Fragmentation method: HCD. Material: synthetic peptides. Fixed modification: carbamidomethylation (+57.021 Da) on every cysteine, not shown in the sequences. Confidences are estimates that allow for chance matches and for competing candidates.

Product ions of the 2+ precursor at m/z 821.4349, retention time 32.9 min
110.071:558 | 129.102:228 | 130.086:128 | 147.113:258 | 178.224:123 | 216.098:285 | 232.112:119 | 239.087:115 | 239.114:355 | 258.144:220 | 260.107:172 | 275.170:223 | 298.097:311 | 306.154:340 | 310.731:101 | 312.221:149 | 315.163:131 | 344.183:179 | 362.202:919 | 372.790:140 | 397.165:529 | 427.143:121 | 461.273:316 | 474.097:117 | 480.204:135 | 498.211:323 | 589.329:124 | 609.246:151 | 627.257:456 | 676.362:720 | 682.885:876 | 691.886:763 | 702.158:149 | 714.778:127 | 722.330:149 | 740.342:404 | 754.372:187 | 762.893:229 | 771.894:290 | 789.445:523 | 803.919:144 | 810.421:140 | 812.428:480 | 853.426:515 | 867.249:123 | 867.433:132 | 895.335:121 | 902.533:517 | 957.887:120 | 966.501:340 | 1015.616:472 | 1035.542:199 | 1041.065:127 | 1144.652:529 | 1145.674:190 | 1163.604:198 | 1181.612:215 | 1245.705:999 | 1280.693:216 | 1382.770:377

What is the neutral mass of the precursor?
1640.855 Da, where the mass equals 2 times (m/z − 1.00728).

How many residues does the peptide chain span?
It contains 14 residues.

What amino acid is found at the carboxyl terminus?
Lysine, symbol K.

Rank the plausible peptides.
1) VCHTELLLSQVSQK - 0.99

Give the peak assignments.
110.071 -> imm(H), 129.102 -> y1-H2O, 130.086 -> y1-NH3, 147.113 -> y1, 216.098 -> int SQ, 232.112 -> a2, 239.114 -> int HT, 258.144 -> y2-NH3, 260.107 -> b2, 275.170 -> y2, 298.097 -> int CH, 315.163 -> int SQV, 344.183 -> int TEL, 362.202 -> y3, 397.165 -> b3, 461.273 -> y4, 480.204 -> b4-H2O, 498.211 -> b4, 589.329 -> y5, 609.246 -> b5-H2O, 627.257 -> b5, 676.362 -> y6, 682.885 -> y12-H2O^2, 691.886 -> y12^2, 722.330 -> b6-H2O, 740.342 -> b6, 762.893 -> y13-H2O^2, 771.894 -> y13^2, 789.445 -> y7, 812.428 -> precursor-H2O^2, 853.426 -> b7, 902.533 -> y8, 966.501 -> b8, 1015.616 -> y9, 1035.542 -> b9-H2O, 1144.652 -> y10, 1163.604 -> b10-H2O, 1181.612 -> b10, 1245.705 -> y11, 1382.770 -> y12